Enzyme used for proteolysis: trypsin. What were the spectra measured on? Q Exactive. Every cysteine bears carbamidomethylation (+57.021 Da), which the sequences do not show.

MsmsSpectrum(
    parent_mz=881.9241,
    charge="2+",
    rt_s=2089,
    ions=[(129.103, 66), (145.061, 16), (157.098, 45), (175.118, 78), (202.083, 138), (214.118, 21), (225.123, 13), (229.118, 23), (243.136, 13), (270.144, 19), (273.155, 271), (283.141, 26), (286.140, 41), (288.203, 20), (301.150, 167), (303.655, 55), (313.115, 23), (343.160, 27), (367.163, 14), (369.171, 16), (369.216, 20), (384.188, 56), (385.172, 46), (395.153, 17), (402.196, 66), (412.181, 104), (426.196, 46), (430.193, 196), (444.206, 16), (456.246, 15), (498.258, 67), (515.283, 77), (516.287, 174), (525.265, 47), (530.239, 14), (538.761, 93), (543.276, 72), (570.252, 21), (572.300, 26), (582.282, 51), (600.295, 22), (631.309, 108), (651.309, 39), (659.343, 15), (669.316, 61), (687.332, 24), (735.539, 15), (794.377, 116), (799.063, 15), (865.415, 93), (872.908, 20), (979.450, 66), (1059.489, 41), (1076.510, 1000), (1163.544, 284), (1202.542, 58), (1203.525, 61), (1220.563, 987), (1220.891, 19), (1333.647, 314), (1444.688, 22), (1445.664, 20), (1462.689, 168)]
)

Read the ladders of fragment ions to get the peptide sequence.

With m/z 881.9241 and charge 2+, the precursor has a neutral mass of 1761.834 Da.

y ions, from the C-terminus, starting at water plus a proton (19.018):
y1 175.118: +156.100 = R
y2 288.203: +113.085 = L/I
y4 516.287: +228.084 = a gap that fits M + P, or N + N (order open)
y5 631.309: +115.022 = D
y6 794.377: +163.068 = Y
y7 865.415: +71.038 = A
y8 979.450: +114.035 = N
y9 1076.510: +97.060 = P
y10 1163.544: +87.034 = S
y11 1220.563: +57.019 = G
y12 1333.647: +113.084 = L/I
y13 1462.689: +129.042 = E
Final y -> MH+: 300.15 = an unresolved gap

Here is the b series, read from the N-terminus and starting from a proton (1.007):
b2 145.061: +144.054 = a gap that fits G + S (order open)
b3 202.083: +57.022 = G
b4 301.150: +99.067 = V
b5 430.193: +129.043 = E
b6 543.276: +113.083 = L/I
b7 600.295: +57.019 = G
b8 687.332: +87.037 = S

The steps fix <gap 144.054>GVELGSPNAYD<gap 228.084>LR, where a mass stands for residues that they leave open. L stands for leucine or isoleucine, which have the same mass.

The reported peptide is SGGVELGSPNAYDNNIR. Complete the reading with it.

144.054 = SG (calculated 144.053)
228.084 = NN (calculated 228.086)
Whole peptide: calculated 1761.828 Da, measured 1761.834.

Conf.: near certain
Fragment annotation: y(9) 1076.510, y(11) 1220.563, y(12) 1333.647, y(10) 1163.544, a(4) 273.155, b(5) 430.193, y(4) 516.287, y(13) 1462.689, b(4) 301.150, b(3) 202.083, y(6) 794.377, y(5) 631.309, b(5)-H2O 412.181, y(7) 865.415, y(9) 2+ 538.761, y(1) 175.118, a(6) 515.283, b(6) 543.276, a(5) 402.196, y(8) 979.450, internal-GV-CO 129.103, y(11)-NH3 1203.525, b(8)-H2O 669.316, y(11)-H2O 1202.542, y(10) 2+ 582.282, b(6)-H2O 525.265, internal-GV 157.098, internal-GVE 286.140, y(9)-NH3 1059.489, internal-GGVE 343.160, a(7) 572.300, b(4)-H2O 283.141, b(8) 687.332, internal-VE 229.118, b(7) 600.295, y(13)-H2O 1444.688, internal-GGV 214.118, parent-H2O 2+ 872.908, y(13)-NH3 1445.664, y(2) 288.203, b(2) 145.061, y(9)-NH3 2+ 530.239, internal-EL-H2O 225.123, internal-EL 243.136